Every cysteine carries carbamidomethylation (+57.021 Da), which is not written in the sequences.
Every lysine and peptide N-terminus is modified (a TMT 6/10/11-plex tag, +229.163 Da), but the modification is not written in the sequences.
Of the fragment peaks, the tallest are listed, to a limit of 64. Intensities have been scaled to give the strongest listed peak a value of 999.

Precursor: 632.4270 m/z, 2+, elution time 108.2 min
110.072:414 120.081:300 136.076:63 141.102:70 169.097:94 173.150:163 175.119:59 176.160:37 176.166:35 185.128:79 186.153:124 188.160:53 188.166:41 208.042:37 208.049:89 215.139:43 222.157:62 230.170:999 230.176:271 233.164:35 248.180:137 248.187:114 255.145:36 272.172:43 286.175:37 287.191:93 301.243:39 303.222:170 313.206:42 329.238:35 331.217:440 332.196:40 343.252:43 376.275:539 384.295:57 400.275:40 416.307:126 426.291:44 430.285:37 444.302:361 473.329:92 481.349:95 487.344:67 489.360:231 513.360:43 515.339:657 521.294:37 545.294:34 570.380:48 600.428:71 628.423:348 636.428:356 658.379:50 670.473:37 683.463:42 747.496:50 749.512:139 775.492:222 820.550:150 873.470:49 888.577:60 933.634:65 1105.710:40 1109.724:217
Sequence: TIALFLK
Assignment confidence: 60%
Alternative assignments: TIAFLLK (confidence 15%)
Observed mass: 1262.839 Da
What each peak is, assuming the first:
* 230.170 = cleaved tag
* 515.339 = b(3)
* 376.275 = y(1)
* 331.217 = b(1)
* 444.302 = b(2)
* 636.428 = y(3)
* 628.423 = b(4)
* 120.081 = immonium F
* 489.360 = y(2)
* 775.492 = b(5)
* 303.222 = a(1)
* 820.550 = y(5)
* 749.512 = y(4)
* 416.307 = a(2)
* 185.128 = int IA
* 600.428 = a(4)
* 487.344 = a(3)
* 933.634 = y(6)
* 888.577 = b(6)
* 747.496 = a(5)
* 426.291 = b(2)-18
* 332.196 = int ALF

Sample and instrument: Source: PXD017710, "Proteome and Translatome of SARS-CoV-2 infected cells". The origin of the sample is Homo sapiens. Conditions of this sample: run type: fraction series; material: cells; fraction: 8. Enzyme: trypsin. Fragmentation was carried out by HCD, with Q Exactive HF as the instrument.